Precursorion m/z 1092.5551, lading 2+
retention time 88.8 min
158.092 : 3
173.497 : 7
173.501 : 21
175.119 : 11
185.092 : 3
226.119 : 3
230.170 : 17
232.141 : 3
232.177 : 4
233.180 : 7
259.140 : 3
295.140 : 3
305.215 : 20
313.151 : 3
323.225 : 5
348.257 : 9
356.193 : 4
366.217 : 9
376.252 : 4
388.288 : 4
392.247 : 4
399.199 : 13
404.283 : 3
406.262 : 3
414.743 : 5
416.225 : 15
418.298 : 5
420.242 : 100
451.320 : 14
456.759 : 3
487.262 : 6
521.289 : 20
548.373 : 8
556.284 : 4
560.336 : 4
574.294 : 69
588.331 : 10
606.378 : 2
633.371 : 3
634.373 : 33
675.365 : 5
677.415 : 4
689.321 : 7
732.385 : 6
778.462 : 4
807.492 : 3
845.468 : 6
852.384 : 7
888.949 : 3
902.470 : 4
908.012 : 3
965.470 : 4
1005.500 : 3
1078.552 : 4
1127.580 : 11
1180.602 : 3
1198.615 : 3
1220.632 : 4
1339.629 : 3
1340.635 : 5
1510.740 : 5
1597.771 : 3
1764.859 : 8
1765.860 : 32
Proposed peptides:
#1 [TMTpro]-DPASGIC[Carbamidomethyl]TLLYDSAPSGR 90%
PTMs: a TMTpro tag on the N-terminus and carbamidomethylation on C7; Chemical formula: C87[13C]7H151N23[15N]2O32S; Calculated monoisotopic mass: 2183.0853 Da; Precursor mass error: +4.7 ppm; Intensity explained: 54%; Bond coverage: 15 of 17; From protein: Phosphorylase b kinase regulatory subunit alpha, skeletal muscle isoform (Phka1, Q64649); Protein positions: 1198-1215; Taxon: Rattus norvegicus; Precursor neutral mass: 2183.096 Da
Fragment annotation: 158.092 [y1-NH3], 175.119 [y1], 185.092 [int PS], 232.141 [y2], 305.215 [whole tag], 313.151 [int PASG], 392.247 [a1], 399.199 [y4-NH3], 416.225 [y4], 420.242 [b1], 487.262 [y5], 556.284 [y6-H2O], 560.336 [a3], 574.294 [y6], 588.331 [b3], 675.365 [b4], 689.321 [y7], 732.385 [b5], 845.468 [b6], 852.384 [y8], 965.470 [y9], 1005.500 [b7], 1078.552 [y10], 1339.629 [y12], 1340.635 [y12 13C], 1764.859 [y17]

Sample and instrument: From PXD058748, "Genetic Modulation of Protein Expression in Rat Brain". The sample was taken from Rattus norvegicus. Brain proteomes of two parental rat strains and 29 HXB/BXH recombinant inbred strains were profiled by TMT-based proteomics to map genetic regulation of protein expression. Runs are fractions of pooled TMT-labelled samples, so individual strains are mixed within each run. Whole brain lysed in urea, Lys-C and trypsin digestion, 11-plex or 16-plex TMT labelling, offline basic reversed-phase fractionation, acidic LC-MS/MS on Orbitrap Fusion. Sample details: material: whole brain. The protease used was trypsin. The spectra come from Orbitrap Fusion, and fragmentation was by HCD.